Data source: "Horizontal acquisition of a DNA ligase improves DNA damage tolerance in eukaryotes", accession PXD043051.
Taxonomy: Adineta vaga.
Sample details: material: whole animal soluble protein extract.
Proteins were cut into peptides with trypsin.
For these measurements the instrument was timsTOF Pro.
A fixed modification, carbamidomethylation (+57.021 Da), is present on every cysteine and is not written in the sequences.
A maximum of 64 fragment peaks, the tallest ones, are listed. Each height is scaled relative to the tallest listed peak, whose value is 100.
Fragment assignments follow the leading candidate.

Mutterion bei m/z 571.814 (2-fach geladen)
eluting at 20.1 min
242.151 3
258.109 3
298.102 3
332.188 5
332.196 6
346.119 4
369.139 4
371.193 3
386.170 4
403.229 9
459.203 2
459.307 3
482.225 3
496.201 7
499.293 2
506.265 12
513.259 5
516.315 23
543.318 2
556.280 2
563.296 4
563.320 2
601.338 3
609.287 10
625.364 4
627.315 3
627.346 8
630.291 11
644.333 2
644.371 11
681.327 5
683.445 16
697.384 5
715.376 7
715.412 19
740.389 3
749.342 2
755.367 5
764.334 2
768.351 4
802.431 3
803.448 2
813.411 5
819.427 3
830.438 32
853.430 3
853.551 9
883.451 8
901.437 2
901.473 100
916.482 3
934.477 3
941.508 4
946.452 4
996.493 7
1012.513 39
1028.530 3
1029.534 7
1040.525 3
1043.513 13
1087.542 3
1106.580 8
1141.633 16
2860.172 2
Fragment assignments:
901.473: y9
1012.513: y10-NH3
830.438: y8
516.315: y5
715.412: y7
506.265: y10-H2O²⁺
644.371: y6
609.287: b6-H2O
403.229: y4
627.346: y6-NH3
883.451: y9-H2O
996.493: b10
1029.534: y10
332.196: y3
813.411: y8-NH3
386.170: int(QADA)
563.296: prec-NH3²⁺
482.225: b5-NH3
740.389: b7
242.151: b2
258.109: int(ADA)
627.315: b6
499.293: y5-NH3
Match: LQADAQLAGQK
P(correct): 99%
Alternative assignments: none in contention
Formula: C48H83N15O17 | Theoretical neutral mass: 1141.6091 Da | Matched intensity: 62% | Bond coverage: 9 of 10 | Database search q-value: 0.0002 | Precursor neutral mass: 1141.613 Da
Probable co-eluting peptide: CQGIPKPTIK (2+, m/z 571.32): b3 346.119, b4 459.203, y6 683.445, y8 853.551